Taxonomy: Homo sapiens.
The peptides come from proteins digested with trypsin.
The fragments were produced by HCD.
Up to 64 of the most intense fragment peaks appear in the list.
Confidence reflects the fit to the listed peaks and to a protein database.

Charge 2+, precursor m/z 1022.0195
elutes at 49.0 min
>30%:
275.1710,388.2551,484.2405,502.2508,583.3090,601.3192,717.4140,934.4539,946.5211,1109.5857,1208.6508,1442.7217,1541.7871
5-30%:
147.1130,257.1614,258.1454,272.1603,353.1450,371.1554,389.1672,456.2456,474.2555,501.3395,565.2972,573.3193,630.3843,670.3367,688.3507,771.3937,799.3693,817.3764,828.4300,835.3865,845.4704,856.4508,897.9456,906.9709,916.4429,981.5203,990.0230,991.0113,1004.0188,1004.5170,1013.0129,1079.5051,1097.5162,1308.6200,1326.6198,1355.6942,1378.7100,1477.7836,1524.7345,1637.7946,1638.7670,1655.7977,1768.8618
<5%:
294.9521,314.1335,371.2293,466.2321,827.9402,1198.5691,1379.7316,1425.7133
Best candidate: ETTGIVSM(+15.99)VYTQSEILQK (secure, 99%)
Mods: oxidation on M8
Theoretical neutral mass: 2042.0242 Da
Intensity explained: 90%
Bond coverage: 16 of 17
Source protein: Vacuolar protein sorting-associated protein 45 (VPS45, Q9NRW7)
Taxon: Homo sapiens
Order not shown by the fragments: E1-T2
Fragment ions: y12 = 1442.7217 | y9 = 1109.5857 | y3 = 388.2551 | y13 = 1541.7871 | y8 = 946.5211 | b5-H2O = 484.2405 | b6-H2O = 583.3090 | b5 = 502.2508 | b6 = 601.3192 | y6 = 717.4140 | y10 = 1208.6508 | y2 = 275.1710 | b9 = 934.4539 | y4 = 501.3395 | y11 = 1355.6942 | y7 = 845.4704 | a5 = 474.2555 | precursor-H2O^2+ = 1013.0129 | b9-H2O = 916.4429 | b4 = 389.1672 | b15 = 1655.7977 | b4-H2O = 371.1554 | b10 = 1097.5162 | precursor-CH4SO^2+ = 990.0230 | y1 = 147.1130 | y5 = 630.3843 | y16^2+ = 906.9709 | b8 = 835.3865 | y2-NH3 = 258.1454 | b7-H2O = 670.3367 | b12 = 1326.6198 | b8-H2O = 817.3764 | b10-H2O = 1079.5051 | b7 = 688.3507 | b12-H2O = 1308.6200 | y13^2+ = 771.3937 | TGI internal = 272.1603 | y15^2+ = 856.4508 | y13-CH4SO = 1477.7836 | b16 = 1768.8618 | y2-H2O = 257.1614 | b15-NH3 = 1638.7670 | b11 = 1198.5691 | b3-H2O = 314.1335 | y3-NH3 = 371.2293 | y14^2+ = 827.9402